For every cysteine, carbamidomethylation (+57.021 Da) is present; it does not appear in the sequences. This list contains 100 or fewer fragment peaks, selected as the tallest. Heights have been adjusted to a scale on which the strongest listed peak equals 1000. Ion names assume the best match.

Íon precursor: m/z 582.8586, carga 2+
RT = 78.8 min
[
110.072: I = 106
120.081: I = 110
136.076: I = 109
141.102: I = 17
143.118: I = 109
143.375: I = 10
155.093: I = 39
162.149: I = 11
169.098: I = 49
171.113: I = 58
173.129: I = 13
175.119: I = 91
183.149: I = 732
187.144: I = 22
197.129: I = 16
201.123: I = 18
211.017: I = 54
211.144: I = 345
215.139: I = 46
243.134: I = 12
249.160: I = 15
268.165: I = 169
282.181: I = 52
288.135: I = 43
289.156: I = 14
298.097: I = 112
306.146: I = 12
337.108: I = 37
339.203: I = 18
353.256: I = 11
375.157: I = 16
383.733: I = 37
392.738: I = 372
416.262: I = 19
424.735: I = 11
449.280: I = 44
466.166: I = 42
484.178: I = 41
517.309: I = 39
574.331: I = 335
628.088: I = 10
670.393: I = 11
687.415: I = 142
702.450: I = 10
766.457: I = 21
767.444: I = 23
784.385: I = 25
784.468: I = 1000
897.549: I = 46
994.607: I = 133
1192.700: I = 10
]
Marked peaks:
141.102 → int(AP-CO)
143.118 → a2
169.098 → int(AP)
171.113 → b2
175.119 → y1
183.149 → int(PL-CO)
211.144 → int(PL)
268.165 → b3
282.181 → int(APL)
383.733 → y8-H2O^2
392.738 → y8^2
416.262 → y4
449.280 → y9^2
517.309 → y5
574.331 → y6
670.393 → y7-NH3
687.415 → y7
766.457 → y8-H2O
767.444 → y8-NH3
784.468 → y8
897.549 → y9
994.607 → y10
Best match: VAPLPLGTGALR
Estimated probability: 0.99
PTMs: none
Molecular formula: C53H93N15O14
Monoisotopic mass: 1163.7026 Da
Precursor error: +0.0 ppm
Bonds covered: 8 of 11
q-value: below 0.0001
Source protein: von Willebrand factor A domain-containing protein 1 (VWA1, Q6PCB0)
Organism: Homo sapiens
Peptide ends: one end was not made by the enzyme

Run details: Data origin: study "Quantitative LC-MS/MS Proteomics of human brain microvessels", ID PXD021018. The biological material was derived from Homo sapiens. Conditions of this sample: material: brain microvessels; extract: tryptic peptides (FASP). Enzymatic digestion was performed using trypsin. The peptide ions were fragmented by HCD; the mass spectrometer was Q Exactive HF.